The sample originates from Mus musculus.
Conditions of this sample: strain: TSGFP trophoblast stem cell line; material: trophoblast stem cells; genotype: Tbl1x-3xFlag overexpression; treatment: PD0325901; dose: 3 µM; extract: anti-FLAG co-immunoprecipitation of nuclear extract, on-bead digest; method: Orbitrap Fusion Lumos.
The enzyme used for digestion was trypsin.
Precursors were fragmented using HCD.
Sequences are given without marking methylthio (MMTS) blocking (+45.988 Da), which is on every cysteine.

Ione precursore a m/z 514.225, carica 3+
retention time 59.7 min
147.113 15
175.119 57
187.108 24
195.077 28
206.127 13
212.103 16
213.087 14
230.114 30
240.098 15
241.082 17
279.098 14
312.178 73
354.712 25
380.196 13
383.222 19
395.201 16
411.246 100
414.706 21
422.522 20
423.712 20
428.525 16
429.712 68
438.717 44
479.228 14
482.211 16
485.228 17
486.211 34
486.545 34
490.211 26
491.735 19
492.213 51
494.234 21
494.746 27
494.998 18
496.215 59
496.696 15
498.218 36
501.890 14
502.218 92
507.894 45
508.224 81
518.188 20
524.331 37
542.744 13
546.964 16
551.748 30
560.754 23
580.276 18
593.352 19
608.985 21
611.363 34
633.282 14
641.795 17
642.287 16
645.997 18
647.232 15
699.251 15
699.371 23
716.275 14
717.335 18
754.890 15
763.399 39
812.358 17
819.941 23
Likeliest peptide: QEYDESGPSIVHR and an aluminium ion in place of three protons (+23.958 Da), position not fixed by the fragments (confidence 0.90)
Measured neutral mass: 1539.653 Da
Explained peaks:
* 175.119 = y1
* 206.127 = y3 2+
* 230.114 = a2
* 240.098 = b2-H2O
* 241.082 = b2-NH3
* 312.178 = y2
* 354.712 = y6 2+
* 383.222 = y7 2+
* 411.246 = y3
* 428.525 = y11 3+
* 494.234 = y9-H2O 2+
* 508.224 = precursor-H2O 3+
* 518.188 = b4-H2O
* 524.331 = y4
* 551.748 = y10-H2O 2+
* 560.754 = y10 2+
* 593.352 = y5-H2O
* 611.363 = y5
* 633.282 = y11-H2O 2+
* 642.287 = y11 2+